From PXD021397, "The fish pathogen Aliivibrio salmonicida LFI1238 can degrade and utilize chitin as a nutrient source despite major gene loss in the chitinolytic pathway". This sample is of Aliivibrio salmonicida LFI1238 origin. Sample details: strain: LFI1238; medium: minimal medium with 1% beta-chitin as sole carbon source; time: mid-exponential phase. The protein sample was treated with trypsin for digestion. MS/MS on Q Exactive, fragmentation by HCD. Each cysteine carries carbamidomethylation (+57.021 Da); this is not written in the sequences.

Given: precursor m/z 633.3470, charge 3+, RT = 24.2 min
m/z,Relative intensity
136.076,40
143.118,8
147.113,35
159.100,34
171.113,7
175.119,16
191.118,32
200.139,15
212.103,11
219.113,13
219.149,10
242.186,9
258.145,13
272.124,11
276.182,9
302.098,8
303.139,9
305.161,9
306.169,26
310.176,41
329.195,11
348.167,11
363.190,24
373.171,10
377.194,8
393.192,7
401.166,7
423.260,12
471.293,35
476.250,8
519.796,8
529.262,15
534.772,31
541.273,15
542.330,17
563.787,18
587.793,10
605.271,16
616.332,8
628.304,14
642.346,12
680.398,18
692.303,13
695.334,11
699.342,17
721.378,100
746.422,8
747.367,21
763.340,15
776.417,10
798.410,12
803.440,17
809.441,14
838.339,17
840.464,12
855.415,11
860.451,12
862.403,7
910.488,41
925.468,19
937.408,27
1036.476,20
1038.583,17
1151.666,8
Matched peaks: Y immonium = 136.076 | y1 = 147.113 | a2 = 191.118 | b2 = 219.113 | int SGL = 258.145 | int DGV = 272.124 | int EDG = 302.098 | y2 = 310.176 | b3-H2O = 329.195 | int KED = 373.171 | int EDGV = 401.166 | y3 = 423.260 | b4 = 476.250 | y9²⁺ = 519.796 | y6 = 680.398 | b7 = 747.367 | y14²⁺ = 776.417 | y7 = 809.441 | y15²⁺ = 840.464 | b8 = 860.451 | y8 = 910.488 | y9 = 1038.583 | y10 = 1151.666
Ranking:
#1 FAKEDGVIKTESGLLYK - 99%
Elemental formula: C87H140N20O27
Backbone bonds with an ion: 11 of 16
Protein match: Peptidyl-prolyl cis-trans isomerase (fkpA, B6EPR0)
Protein positions: 143-159
Species: Aliivibrio salmonicida
Stretches of unproven order: F1-A2, D5-V7, S12-L14
Further peaks fit a co-eluting peptide: KGEM[Oxidation]NFDVVVASPDAM[Oxidation]R [z=3] - y1 = 175.119 | y3 = 393.192 | y5 = 605.271 | y6 = 692.303 | y7 = 763.340 | b7 = 838.339 | y8 = 862.403 | b8 = 937.408 | b9 = 1036.476